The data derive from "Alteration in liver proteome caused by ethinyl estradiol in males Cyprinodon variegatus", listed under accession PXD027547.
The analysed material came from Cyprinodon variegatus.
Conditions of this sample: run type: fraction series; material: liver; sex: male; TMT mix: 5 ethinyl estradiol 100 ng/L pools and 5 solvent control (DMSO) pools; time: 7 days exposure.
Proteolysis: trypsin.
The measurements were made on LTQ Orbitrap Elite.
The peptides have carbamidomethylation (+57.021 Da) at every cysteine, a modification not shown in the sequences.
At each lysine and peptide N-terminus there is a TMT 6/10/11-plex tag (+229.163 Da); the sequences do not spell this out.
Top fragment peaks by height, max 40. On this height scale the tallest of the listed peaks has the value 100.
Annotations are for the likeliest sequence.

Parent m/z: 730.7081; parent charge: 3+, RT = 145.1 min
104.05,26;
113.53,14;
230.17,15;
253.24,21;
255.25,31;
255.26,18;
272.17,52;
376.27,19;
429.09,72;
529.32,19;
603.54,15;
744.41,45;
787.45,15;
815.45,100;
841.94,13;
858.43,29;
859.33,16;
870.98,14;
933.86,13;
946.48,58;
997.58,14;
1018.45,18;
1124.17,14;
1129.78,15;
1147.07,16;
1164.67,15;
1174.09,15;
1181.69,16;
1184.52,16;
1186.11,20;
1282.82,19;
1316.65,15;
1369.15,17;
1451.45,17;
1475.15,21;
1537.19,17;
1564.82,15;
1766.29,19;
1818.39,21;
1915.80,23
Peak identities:
m/z 272.17: y2 +PR
m/z 858.43: y8
m/z 1018.45: y9 +C
m/z 529.32: b3 +GIE
m/z 744.41: b5 +SQ
m/z 815.45: b6 +A
m/z 946.48: b7 +M
m/z 787.45: a6
m/z 104.05: imm M
m/z 230.17: whole tag
Possible sequences:
* GIESQAMLLCASIEGEPR	90%
Modifications: only the fixed ones
Precursor error: +0.1 ppm
Share of listed intensity explained: 40%
Bond coverage: 7 of 17
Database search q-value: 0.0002
Taxon: Cyprinodon variegatus
Precursor neutral mass: 2189.102 Da